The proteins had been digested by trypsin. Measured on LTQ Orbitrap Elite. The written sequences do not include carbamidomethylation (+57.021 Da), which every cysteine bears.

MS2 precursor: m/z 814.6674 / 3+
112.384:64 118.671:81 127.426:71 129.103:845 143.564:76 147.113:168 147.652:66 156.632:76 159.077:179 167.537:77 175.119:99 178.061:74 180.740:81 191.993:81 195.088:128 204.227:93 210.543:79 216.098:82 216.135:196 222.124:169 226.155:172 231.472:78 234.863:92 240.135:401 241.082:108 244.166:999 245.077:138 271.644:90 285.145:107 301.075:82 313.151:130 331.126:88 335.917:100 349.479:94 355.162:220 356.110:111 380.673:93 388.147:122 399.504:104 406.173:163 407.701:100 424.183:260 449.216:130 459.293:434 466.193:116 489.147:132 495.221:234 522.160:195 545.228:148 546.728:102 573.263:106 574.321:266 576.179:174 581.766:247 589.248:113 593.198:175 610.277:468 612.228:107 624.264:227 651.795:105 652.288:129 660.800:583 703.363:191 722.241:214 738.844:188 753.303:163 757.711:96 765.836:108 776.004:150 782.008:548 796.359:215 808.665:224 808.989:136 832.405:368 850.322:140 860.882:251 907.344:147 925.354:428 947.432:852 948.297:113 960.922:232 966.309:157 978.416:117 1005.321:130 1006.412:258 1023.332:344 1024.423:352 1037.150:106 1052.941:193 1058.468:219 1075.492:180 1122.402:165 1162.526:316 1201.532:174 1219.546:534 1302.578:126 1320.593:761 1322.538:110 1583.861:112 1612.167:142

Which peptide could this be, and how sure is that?
[Gln->pyro-Glu]-QKS[Phospho]DAEEDGVTGSQDEEDSKPK [very strong]

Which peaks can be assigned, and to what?
y1-H2O at 129.103; y1 at 147.113; int(TG) at 159.077; int(SQ) at 216.098; int(SK) at 216.135; b2-H2O at 222.124; y2-H2O at 226.155; b2 at 240.135; y2 at 244.166; int(ED) at 245.077; int(SQD) at 331.126; int(GSQD) at 388.147; y7-H2O++ at 407.701; b4-H3PO4 at 424.183; y4 at 459.293; int(DEED) at 489.147; b5-H3PO4 at 495.221; b4 at 522.160; y5 at 574.321; y10++ at 581.766; b5 at 593.198; y11++ at 610.277; b11++ at 612.228; b6-H3PO4 at 624.264; y12-H2O++ at 651.795; y12-NH3++ at 652.288; y12++ at 660.800; y6 at 703.363; b6 at 722.241; y14++ at 738.844; b7-H3PO4 at 753.303; precursor-H3PO4+++ at 782.008; y15++ at 796.359; precursor-H2O+++ at 808.665; precursor-NH3+++ at 808.989; y7 at 832.405; y16++ at 860.882; b9-H3PO4 at 925.354; y8 at 947.432; b8-H2O at 948.297; y18++ at 960.922; b8 at 966.309; b9-H2O at 1005.321; b9 at 1023.332; b10-H3PO4 at 1024.423; y20-H3PO4++ at 1052.941; y9-NH3 at 1058.468; y9 at 1075.492; b10 at 1122.402; y10 at 1162.526; y11-H2O at 1201.532; y11 at 1219.546; y12-H2O at 1302.578; y12 at 1320.593